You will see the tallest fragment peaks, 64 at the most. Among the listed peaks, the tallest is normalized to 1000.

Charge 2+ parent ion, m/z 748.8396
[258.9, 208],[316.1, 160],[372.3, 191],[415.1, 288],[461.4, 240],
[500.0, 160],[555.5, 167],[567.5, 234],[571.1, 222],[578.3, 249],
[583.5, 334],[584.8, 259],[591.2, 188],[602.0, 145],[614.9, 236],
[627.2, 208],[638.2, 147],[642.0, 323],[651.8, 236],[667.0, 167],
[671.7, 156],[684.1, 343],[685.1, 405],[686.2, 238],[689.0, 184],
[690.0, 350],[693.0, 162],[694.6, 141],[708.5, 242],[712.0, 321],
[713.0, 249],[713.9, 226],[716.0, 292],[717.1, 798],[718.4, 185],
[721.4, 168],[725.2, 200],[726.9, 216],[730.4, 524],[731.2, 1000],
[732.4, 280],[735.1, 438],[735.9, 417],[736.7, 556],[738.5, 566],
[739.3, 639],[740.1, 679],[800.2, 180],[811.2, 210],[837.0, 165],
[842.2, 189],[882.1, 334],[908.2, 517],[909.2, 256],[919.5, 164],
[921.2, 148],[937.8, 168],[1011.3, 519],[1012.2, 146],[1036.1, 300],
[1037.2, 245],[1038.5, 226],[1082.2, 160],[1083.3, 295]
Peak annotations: y5 at 591.2; y6 at 738.5; y8 at 908.2; y10 at 1036.1; y13^2+ at 684.1; b5-H2O at 500.0; b6-H2O at 571.1; b2-H2O or y2-NH3 at 258.9; prec-H2O^2+ at 740.1; y8 iso1 at 909.2; y10 iso1 at 1037.2
Top candidate: EM[Oxidation]LAGAAVM[Oxidation]DEATR - 90%
PTMs: oxidation on M2 and oxidation on M9
Share of listed intensity explained: 20%
Measured neutral mass: 1495.665 Da
Stretches of unproven order: M2-A4, G5-A6, A7-V8, D10-R14

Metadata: Sample origin: Ceratopteris richardii. Conditions of this sample: run type: fraction series; material: frond extract; extract: native extract, size exclusion chromatography. Cleaved with trypsin. Instrument = Orbitrap Fusion. Fragment tolerance: 0.5 m/z.